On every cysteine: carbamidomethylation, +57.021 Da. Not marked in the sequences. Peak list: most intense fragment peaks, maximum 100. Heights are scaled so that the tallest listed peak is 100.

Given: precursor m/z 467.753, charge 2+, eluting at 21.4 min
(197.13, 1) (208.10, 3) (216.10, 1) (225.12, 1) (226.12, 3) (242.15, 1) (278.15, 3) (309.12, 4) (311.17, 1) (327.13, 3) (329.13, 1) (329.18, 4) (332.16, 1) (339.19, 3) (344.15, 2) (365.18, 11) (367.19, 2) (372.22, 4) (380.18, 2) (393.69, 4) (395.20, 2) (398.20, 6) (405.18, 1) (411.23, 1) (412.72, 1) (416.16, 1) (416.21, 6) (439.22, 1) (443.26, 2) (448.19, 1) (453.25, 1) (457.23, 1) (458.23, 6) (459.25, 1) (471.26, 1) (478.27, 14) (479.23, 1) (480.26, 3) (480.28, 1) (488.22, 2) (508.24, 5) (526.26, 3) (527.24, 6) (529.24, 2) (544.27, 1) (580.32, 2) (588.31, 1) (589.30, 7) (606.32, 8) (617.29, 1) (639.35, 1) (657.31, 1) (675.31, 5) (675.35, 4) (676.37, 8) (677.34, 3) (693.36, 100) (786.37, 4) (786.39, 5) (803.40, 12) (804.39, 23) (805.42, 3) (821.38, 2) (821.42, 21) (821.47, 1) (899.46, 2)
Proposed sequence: LQSQLSMK
Confidence: high
Not ruled out: none found
Elemental formula: C39H71N11O13S
Calculated monoisotopic mass: 933.4954 Da
Share of listed intensity explained: 65%
Backbone bonds with an ion: 6 of 7
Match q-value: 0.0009
Measured neutral mass: 933.491 Da
Stretches of unproven order: M7-K8
Fragment ions:
int QS 216.10
b2-17 225.12
b2 242.15
y2 278.15
b3-18 311.17
b3 329.18
int LSM 332.16
int QSQ 344.15
y3 365.18
int SQLS 416.21
b4 457.23
y4 478.27
y5-18 588.31
y5-17 589.30
y5 606.32
b6-18 639.35
y6-18 675.35
y6 693.36
y7-18 803.40
y7-17 804.39
y7 821.42

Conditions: The analysed material came from Caulobacter vibrioides NA1000. The sample: strain: NA1000; medium: PYE. The peptides come from proteins digested with trypsin. Data acquired on timsTOF Pro.